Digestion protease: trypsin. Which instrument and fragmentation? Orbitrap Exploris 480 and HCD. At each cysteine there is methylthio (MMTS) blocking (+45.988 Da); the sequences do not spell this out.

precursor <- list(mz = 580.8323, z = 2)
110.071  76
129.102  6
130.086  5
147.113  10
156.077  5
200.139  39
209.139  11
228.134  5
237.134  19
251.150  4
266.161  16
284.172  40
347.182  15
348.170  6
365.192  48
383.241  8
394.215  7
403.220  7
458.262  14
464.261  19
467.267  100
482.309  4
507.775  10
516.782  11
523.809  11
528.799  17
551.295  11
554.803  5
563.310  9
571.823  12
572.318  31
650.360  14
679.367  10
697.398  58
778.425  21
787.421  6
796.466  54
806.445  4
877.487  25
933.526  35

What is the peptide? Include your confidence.
* NLHVSQVVHK, 0.99

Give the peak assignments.
110.071 (immonium H) | 129.102 (y(1)-H2O) | 130.086 (y(1)-NH3) | 147.113 (y(1)) | 200.139 (a(2)) | 209.139 (HV-CO internal) | 228.134 (b(2)) | 237.134 (HV internal) | 251.150 (LH internal) | 266.161 (y(2)-H2O) | 284.172 (y(2)) | 347.182 (b(3)-H2O) | 348.170 (b(3)-NH3) | 365.192 (b(3)) | 383.241 (y(3)) | 458.262 (y(8)-H2O²⁺) | 464.261 (b(4)) | 467.267 (y(8)²⁺) | 482.309 (y(4)) | 507.775 (b(9)²⁺) | 523.809 (y(9)²⁺) | 551.295 (b(5)) | 571.823 (p-H2O²⁺) | 572.318 (p-NH3²⁺) | 697.398 (y(6)) | 778.425 (b(7)) | 796.466 (y(7)) | 877.487 (b(8)) | 933.526 (y(8))

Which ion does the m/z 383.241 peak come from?
The peak at m/z 383.241 belongs to y(3), i.e. the last 3 residues (VHK), charge 1+.